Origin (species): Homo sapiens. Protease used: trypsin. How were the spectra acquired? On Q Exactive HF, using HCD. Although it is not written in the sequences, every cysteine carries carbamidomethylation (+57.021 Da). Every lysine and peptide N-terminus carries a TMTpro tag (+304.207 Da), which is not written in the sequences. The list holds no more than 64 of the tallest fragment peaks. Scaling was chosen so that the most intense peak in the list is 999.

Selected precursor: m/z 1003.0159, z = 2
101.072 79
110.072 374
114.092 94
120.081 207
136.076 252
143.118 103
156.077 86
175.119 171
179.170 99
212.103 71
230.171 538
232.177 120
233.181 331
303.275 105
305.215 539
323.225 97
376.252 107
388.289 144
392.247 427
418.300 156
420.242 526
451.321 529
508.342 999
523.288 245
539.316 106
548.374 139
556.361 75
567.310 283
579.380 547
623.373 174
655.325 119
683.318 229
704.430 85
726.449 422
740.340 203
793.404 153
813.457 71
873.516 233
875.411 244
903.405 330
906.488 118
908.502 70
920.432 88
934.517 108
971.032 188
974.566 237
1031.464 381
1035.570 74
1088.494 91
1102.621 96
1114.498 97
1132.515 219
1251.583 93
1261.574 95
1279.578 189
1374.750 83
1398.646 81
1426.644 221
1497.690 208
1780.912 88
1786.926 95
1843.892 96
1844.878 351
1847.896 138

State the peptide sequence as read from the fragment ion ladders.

Since the precursor at m/z 1003.0159 has charge 2+, its neutral mass is 2004.017 Da.

Start at 19.018 (water plus a proton) and follow the y series from the C-terminus:
y1 451.321: +432.303 = K(+304.21)
y2 508.342: +57.021 = G
y3 579.380: +71.038 = A
y4 726.449: +147.069 = F
y5 873.516: +147.067 = F
y6 974.566: +101.050 = T
y7 1102.621: +128.055 = Q
Delta mass, final y ion to intact peptide (MH+): 902.40 = unidentified residues

The b series is read from the N-terminus and starts from a proton (1.007):
b1 392.247: +391.240 = S with the terminal +304.21
b2 523.288: +131.041 = M
b3 683.318: +160.030 = C(+57.02)
b4 740.340: +57.022 = G
b5 903.405: +163.065 = Y
b6 1031.464: +128.059 = Q
b7 1132.515: +101.051 = T
b8 1279.578: +147.063 = F
b9 1426.644: +147.066 = F
b10 1497.690: +71.046 = A
Last b ion to MH+ minus water: 489.32 = maybe G + K(+304.21); order not shown

Calculated mass 2004.009 Da; matched peptide SMCGYQTFFAGK.

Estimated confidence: 0.99
Marked peaks:
451.321	y1
508.342	y2
579.380	y3
726.449	y4
873.516	y5
974.566	y6
1102.621	y7
392.247	b1
523.288	b2
683.318	b3
740.340	b4
903.405	b5
1031.464	b6
1132.515	b7
1279.578	b8
1426.644	b9
1497.690	b10
1114.498	b7-H2O
1261.574	b8-H2O
655.325	a3
875.411	a5
1251.583	a8
1398.646	a9
101.072	imm Q
120.081	imm F
136.076	imm Y
305.215	tag ion